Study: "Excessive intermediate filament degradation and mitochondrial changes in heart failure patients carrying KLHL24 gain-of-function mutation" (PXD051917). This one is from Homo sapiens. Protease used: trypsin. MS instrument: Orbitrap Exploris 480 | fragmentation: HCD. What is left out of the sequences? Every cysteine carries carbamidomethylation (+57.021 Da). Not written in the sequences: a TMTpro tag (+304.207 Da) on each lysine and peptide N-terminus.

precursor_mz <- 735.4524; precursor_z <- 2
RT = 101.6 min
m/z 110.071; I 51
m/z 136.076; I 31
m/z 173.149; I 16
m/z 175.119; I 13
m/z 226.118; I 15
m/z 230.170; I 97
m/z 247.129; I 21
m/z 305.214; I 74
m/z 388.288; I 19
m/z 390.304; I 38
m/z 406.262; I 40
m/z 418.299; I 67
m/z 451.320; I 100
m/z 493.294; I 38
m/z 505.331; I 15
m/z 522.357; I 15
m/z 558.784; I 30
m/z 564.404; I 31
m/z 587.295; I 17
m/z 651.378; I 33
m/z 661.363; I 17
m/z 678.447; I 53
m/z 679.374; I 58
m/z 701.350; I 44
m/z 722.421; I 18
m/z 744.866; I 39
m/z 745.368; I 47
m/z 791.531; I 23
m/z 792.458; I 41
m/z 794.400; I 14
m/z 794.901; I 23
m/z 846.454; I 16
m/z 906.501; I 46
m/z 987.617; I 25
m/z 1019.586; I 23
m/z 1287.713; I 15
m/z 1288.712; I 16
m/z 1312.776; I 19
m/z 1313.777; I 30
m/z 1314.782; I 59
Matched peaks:
- 451.320: y1+ +K
- 564.404: y2+ +L
- 678.447: y3+ +N
- 791.531: y4+ +I
- 406.262: b1+ +T
- 493.294: b2+ +S
- 679.374: b3+ +W
- 792.458: b4+ +I
- 906.501: b5+ +N
- 1019.586: b6+ +L
- 661.363: b3-H2O+
- 651.378: a3+
- 305.214: intact tag
Peptide call: TSWINLK
Certainty: confident
Mods: only the fixed ones; Formula: C56[13C]14H114N12[15N]4O17; Monoisotopic mass: 1468.8899 Da; Error: +0.2 ppm; Matched intensity: 42%; Backbone bonds with an ion: 6 of 6; Measured neutral mass: 1468.890 Da; Order not shown by the fragments: none